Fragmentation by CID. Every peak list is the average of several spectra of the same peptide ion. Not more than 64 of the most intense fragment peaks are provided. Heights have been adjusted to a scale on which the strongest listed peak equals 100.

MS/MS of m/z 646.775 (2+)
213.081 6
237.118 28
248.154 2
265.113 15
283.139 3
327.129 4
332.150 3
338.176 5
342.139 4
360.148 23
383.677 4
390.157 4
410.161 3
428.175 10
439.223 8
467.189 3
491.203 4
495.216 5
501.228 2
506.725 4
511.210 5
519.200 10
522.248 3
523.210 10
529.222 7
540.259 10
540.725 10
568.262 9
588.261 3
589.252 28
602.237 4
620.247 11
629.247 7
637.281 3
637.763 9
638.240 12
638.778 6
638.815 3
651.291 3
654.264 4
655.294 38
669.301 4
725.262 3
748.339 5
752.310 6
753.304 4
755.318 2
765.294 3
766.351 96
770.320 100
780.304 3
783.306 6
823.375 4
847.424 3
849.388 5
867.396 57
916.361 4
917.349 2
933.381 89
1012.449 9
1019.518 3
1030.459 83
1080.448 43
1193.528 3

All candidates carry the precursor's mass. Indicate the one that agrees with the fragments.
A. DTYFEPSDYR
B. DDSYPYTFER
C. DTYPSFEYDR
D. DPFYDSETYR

D, DPFYDSETYR. The b and y ions that match come to 7 for A, 1 for B, 1 for C and 15 for D.

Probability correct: 99%
Assigned peaks:
213.081,b2
237.118,int(TY-28)
265.113,int(TY)
332.150,a3
338.176,y2
342.139,b3-18
360.148,b3
439.223,y3
467.189,y7^2
495.216,a4
523.210,b4
540.725,y8^2
568.262,y4
589.252,y9^2
637.281,y5-18
637.763,parent-18^2
638.240,b5
655.294,y5
725.262,b6
752.310,y6-18
753.304,y6-17
770.320,y6
916.361,y7-17
933.381,y7
1080.448,y8